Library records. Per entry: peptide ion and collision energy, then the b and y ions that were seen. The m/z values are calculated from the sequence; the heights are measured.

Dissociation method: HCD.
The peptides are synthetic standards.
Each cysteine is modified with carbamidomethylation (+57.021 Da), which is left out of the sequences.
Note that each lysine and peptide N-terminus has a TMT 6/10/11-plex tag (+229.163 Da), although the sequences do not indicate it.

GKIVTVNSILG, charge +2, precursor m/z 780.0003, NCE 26
189.123 | 2.0 y2+
479.328 | 2.0 b5++
528.863 | 6.0 b6++
585.884 | 12.0 b7++
629.400 | 54.0 b8++
685.942 | 100.0 b9++
742.484 | 86.0 b10++
757.534 | 1.0 b3+
856.602 | 3.0 b4+
957.650 | 2.0 b5+
1056.718 | 3.0 b6+
1170.761 | 2.0 b7+
1257.793 | 2.0 b8+
1370.877 | 2.0 b9+

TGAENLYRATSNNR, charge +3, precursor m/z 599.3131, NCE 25
175.119 | 44.0 y1+
289.162 | 4.0 y2+
331.218 | 12.0 b1+
388.239 | 6.0 b2+
403.205 | 6.0 y3+
409.715 | 3.0 y7++
459.276 | 22.0 b3+
490.237 | 14.0 y4+
491.247 | 7.0 y8++
547.789 | 7.0 y9++
567.809 | 45.0 b8++
588.319 | 65.0 b4+
591.284 | 26.0 y5+
603.327 | 13.0 b9++
604.810 | 100.0 y10++

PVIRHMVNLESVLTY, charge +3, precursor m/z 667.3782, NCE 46
182.081 | 47.0 y1+
283.129 | 25.0 y2+
416.771 | 11.0 b5++
426.291 | 10.0 b2+
482.292 | 21.0 b6++
531.826 | 17.0 b7++
539.375 | 4.0 b3+
588.847 | 100.0 b8++
645.389 | 24.0 b9++
695.477 | 4.0 b4+
709.911 | 56.0 b10++
753.427 | 14.0 b11++

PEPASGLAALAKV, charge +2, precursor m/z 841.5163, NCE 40
456.266 | 100.0 b2+
475.344 | 35.0 y2+
546.381 | 33.0 y3+
553.318 | 6.0 b3+
624.355 | 16.0 b4+
659.465 | 29.0 y4+
711.387 | 12.0 b5+
730.502 | 16.0 y5+
768.409 | 28.0 b6+
782.977 | 22.0 b12++
801.540 | 24.0 y6+
881.493 | 26.0 b7+
952.530 | 35.0 b8+
971.645 | 15.0 y8+
1023.567 | 38.0 b9+
1058.677 | 16.0 y9+
1136.651 | 32.0 b10+
1207.688 | 14.0 b11+
1226.767 | 35.0 y11+

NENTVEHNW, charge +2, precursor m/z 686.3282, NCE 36
205.097 | 4.0 y1+
319.140 | 5.0 y2+
344.213 | 5.0 b1+
456.199 | 4.0 y3+
473.256 | 8.0 b2+
527.262 | 16.0 b7++
584.283 | 10.0 b8++
587.299 | 16.0 b3+
688.346 | 50.0 b4+
787.415 | 36.0 b5+
916.457 | 100.0 b6+